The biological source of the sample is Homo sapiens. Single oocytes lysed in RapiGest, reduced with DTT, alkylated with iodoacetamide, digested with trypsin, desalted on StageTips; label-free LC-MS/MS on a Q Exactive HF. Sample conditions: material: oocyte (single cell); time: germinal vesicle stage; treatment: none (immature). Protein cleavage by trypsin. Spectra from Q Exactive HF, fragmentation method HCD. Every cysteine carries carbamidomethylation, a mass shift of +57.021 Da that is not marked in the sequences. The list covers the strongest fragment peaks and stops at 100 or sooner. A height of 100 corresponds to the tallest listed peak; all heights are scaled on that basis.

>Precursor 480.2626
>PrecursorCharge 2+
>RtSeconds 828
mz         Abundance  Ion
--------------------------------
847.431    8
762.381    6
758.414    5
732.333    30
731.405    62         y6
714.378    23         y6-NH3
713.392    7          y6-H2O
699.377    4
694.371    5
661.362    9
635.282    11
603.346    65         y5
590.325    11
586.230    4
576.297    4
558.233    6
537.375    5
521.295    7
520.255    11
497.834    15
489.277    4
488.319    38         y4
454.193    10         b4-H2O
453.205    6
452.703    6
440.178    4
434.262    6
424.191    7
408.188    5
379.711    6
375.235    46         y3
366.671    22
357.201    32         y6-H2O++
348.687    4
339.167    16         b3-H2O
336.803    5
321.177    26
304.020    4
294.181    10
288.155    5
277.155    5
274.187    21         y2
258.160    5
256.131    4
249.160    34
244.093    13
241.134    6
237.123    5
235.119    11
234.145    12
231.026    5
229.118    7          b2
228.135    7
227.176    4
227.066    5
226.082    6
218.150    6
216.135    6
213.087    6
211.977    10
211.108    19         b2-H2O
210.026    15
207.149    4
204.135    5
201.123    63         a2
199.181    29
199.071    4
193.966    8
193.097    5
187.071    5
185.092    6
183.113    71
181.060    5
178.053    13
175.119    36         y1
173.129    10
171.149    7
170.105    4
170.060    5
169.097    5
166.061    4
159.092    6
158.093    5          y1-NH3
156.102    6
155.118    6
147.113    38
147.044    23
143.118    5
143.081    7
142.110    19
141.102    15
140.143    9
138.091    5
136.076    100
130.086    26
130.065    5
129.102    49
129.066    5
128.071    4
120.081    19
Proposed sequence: EVQDLTVR (0.99)
PTMs: none
Formula: C40H70N12O15
Bond coverage: 6 of 7
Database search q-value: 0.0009
From protein: GrpE protein homolog 2, mitochondrial (GRPEL2, Q8TAA5)
Position in protein: 72-79
Taxon: Homo sapiens
Precursor neutral mass: 958.511 Da
Residues the ladder does not order: E1-V2